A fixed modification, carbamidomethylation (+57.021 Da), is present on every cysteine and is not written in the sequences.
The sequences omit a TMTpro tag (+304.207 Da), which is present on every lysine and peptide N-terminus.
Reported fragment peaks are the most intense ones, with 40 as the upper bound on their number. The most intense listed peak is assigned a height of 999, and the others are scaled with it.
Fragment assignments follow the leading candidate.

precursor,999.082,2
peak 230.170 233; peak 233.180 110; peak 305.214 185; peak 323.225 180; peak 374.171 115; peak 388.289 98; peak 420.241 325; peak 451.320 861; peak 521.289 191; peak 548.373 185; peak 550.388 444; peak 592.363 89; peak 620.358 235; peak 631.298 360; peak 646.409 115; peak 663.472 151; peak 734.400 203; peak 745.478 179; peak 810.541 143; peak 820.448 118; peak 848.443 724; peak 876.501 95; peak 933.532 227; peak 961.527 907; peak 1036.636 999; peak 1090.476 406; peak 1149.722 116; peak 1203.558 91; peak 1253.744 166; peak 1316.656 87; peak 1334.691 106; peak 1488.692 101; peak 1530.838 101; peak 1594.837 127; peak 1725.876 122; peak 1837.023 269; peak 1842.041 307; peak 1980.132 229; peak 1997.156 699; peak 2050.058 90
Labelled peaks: 451.320 y1 +K | 550.388 y2 +V | 663.472 y3 +I | 810.541 y4 +F | 1036.636 y6 +PE | 1149.722 y7 +L | 420.241 b1 +D | 521.289 b2 +T | 620.358 b3 +V | 734.400 b4 +N | 848.443 b5 +N | 961.527 b6 +L | 1334.691 b9 +PEF | 592.363 a3 | 820.448 a5 | 933.532 a6 | 1997.156 p | 374.171 internal-PEF | 305.214 cleaved tag
Call: DTVNNLPEFIVK [99%]
Theoretical neutral mass: 1996.1490 Da | Matched intensity: 65% | Bonds covered: 10 of 11 | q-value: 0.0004 | From protein: Plexin-B2 (LOC103064452, A0A9F3QTY3) | Measured neutral mass: 1996.149 Da | Residues whose order the peaks leave open: P7-E8

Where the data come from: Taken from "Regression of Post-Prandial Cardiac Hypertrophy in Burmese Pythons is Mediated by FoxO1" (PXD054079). Sampled organism(s): Python bivittatus. Sample conditions: material: heart ventricle tissue; mixed: pooled feeding timepoints (TMT multiplex). The proteins were cleaved with trypsin. Instrument = Q Exactive HF-X. Processing: isotope clusters collapsed and converted to charge 1; other peaks left as measured.